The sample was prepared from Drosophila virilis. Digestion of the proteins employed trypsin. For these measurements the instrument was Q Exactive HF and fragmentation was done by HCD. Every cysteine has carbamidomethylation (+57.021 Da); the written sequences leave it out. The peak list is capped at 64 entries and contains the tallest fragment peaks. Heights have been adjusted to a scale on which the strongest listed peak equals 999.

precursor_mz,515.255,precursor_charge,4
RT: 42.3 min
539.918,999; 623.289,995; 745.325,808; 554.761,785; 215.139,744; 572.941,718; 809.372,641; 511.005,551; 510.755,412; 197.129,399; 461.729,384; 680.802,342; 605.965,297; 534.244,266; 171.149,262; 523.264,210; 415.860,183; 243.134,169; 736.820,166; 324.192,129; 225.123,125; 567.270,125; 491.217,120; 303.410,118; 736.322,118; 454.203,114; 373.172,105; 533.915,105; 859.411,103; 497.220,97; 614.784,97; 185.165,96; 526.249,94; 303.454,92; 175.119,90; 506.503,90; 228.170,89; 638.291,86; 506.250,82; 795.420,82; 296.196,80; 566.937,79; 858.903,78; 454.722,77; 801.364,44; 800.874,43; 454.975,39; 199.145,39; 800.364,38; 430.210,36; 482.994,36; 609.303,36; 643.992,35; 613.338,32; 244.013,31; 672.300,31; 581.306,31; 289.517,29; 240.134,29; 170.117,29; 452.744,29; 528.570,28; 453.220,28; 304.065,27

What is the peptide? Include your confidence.
ELVVKEDHGEQRDQYGR
Confidence in the match: firm

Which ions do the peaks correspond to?
171.149 internal-VV-CO
175.119 y1
199.145 internal-VV
215.139 a2
225.123 b2-H2O
228.170 internal-VK
243.134 b2
324.192 b3-H2O
373.172 internal-KED
415.860 y10^3
453.220 y7-NH3^2
454.203 y11^3
454.722 y15^4
454.975 y15^4 isotope
461.729 y7^2
482.994 y16^4
497.220 y12^3
510.755 parent-H2O^4
511.005 parent-H2O^4 isotope
523.264 y4
526.249 y8^2
539.918 y13^3
554.761 y9^2
572.941 y14^3
605.965 y15^3
623.289 y10^2
638.291 y5
680.802 y11^2
736.322 y12-H2O^2
736.820 y12-H2O^2 isotope
745.325 y12^2
795.420 b7-H2O
800.364 y13-H2O^2
809.372 y13^2
858.903 y14^2
859.411 y14^2 isotope